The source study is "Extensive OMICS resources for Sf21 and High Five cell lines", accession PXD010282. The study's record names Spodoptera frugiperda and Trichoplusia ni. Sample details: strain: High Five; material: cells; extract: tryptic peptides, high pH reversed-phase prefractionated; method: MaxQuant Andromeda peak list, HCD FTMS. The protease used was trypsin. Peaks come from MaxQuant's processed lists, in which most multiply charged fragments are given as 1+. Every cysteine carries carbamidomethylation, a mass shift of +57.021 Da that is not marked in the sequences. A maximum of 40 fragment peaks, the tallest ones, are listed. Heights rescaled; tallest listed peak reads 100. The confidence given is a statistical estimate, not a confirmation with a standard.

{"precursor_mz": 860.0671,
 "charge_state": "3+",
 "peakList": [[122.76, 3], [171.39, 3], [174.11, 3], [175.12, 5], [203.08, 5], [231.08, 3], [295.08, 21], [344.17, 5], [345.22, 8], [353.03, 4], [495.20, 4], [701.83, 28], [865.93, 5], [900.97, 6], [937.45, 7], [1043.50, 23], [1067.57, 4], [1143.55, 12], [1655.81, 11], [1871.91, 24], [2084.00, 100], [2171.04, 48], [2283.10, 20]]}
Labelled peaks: 175.12 y1, 345.22 y3, 701.83 y14(2+), 1871.91 y19, 2084.00 y21, 2171.04 y22, 295.08 b2, 495.20 b4, 231.08 b2-64, 344.17 b3-64, 1043.50 b10-18
Proposed peptide: M[Oxidation]M[Oxidation]LSPDAALVDGNDGRGELSGDAVR
Reliability: strong, 90%
Modified residues: oxidation on M1 and oxidation on M2
Chemical formula: C103H172N32O41S2
Theoretical neutral mass: 2577.1799 Da
Explained intensity: 77%
Stretches of unproven order: P5-D6, A7-D11, G12-D22, A23-V24